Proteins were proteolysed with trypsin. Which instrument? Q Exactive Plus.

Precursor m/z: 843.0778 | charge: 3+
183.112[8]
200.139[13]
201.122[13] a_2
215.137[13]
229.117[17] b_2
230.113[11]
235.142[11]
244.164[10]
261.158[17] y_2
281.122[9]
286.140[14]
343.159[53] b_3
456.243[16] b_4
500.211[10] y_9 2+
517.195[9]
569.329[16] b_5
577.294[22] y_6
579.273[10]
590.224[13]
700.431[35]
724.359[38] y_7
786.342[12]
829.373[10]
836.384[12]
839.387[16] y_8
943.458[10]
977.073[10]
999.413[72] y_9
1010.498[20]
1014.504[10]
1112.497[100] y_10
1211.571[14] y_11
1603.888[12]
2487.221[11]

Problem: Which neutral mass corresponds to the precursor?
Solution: The neutral mass is 2526.212 Da, from (m/z − 1.00728) × 3.

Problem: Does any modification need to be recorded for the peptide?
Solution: Yes: carbamidomethylation on C15.

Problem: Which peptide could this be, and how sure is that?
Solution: VENILLNDAGNYVLC[+57.0215]DFGSATNK
Assignment confidence: confident, 99%

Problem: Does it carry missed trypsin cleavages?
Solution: No, none.

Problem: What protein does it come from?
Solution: BMP-2-inducible protein kinase (Bmp2k, Q91Z96), residues 180 to 202.